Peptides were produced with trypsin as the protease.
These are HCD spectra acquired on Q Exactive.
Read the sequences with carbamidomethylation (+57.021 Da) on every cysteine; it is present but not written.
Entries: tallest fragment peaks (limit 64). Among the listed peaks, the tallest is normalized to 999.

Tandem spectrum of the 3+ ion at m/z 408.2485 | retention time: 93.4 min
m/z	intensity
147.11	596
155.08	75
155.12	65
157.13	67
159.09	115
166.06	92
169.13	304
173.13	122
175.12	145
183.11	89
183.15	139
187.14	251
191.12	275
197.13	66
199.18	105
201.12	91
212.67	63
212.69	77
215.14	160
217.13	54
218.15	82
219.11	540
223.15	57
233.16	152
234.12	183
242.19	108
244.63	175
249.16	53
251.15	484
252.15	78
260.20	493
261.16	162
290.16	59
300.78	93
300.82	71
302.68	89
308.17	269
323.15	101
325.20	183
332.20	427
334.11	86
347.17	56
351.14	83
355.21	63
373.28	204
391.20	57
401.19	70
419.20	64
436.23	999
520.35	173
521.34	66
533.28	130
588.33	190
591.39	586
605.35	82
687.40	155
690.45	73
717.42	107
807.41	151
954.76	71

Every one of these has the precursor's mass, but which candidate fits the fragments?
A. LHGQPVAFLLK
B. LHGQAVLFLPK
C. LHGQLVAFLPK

Option A.

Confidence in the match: near certain, 99%
Annotated peaks: 147.11 [y1], 169.13 [internal PV-CO], 187.14 [y3^2], 191.12 [internal AF-CO], 197.13 [internal PV], 219.11 [internal AF], 223.15 [a2], 233.16 [internal FL-CO], 242.19 [y2-H2O], 251.15 [b2], 260.20 [y2], 261.16 [internal FL], 290.16 [b3-H2O], 308.17 [b3], 323.15 [internal HGQ], 332.20 [internal AFL], 373.28 [y3], 419.20 [b4-NH3], 436.23 [b4], 520.35 [y4], 533.28 [b5], 591.39 [y5], 690.45 [y6]